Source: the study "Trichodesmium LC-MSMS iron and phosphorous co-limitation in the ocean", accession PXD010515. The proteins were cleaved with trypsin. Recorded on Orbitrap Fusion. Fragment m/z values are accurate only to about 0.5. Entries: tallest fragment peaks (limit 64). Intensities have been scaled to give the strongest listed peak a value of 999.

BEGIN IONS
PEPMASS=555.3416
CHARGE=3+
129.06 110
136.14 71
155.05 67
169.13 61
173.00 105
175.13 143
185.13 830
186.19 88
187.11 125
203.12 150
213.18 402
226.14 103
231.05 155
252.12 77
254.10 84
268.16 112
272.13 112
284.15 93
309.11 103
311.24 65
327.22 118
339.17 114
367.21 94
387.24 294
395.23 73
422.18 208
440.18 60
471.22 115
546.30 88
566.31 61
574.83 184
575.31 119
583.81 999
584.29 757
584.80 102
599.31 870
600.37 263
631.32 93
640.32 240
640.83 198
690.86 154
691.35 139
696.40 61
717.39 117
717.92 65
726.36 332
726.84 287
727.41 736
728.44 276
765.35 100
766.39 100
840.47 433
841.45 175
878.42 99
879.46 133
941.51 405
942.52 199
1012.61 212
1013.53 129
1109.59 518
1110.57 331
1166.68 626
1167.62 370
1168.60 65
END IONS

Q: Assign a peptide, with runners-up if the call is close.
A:
1. IVATIGPATIKPDVLR (secure)

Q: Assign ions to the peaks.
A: y1 +R (175.13), y3 +VL (387.24), y4 2+ +D (252.12), y5 +P (599.31), y6 +K (727.41), y7 +I (840.47), y8 +T (941.51), y8 2+ (471.22), y9 +A (1012.61), y10 +P (1109.59), y11 +G (1166.68), y11 2+ (583.81), y12 2+ +I (640.32), y13 2+ +T (690.86), y14 2+ +A (726.36), b2 +IV (213.18), b3 +A (284.15), y10-H2O 2+ (546.30), y11-H2O 2+ (574.83), y14-H2O 2+ (717.39), b4-H2O (367.21), a2 (185.13), y12-H2O 2+ or b13-NH3 2+ (631.32), y5 M+1 (600.37), y6 M+1 (728.44), y7 M+1 (841.45), y8 M+1 (942.52), y9 M+1 (1013.53), y10 M+1 (1110.57), y11 M+1 (1167.62)

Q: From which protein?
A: Pyruvate kinase (Tery_2926, Q110I2), residues 12 to 27.

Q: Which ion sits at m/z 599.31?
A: m/z: 599.31 | Ion: y5 | Description: the last 5 residues (PDVLR), charge 1+

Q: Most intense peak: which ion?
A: At m/z 583.81: y11 2+, corresponding to the last 11 residues (GPATIKPDVLR), charge 2+.

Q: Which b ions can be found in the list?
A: b2 and b3.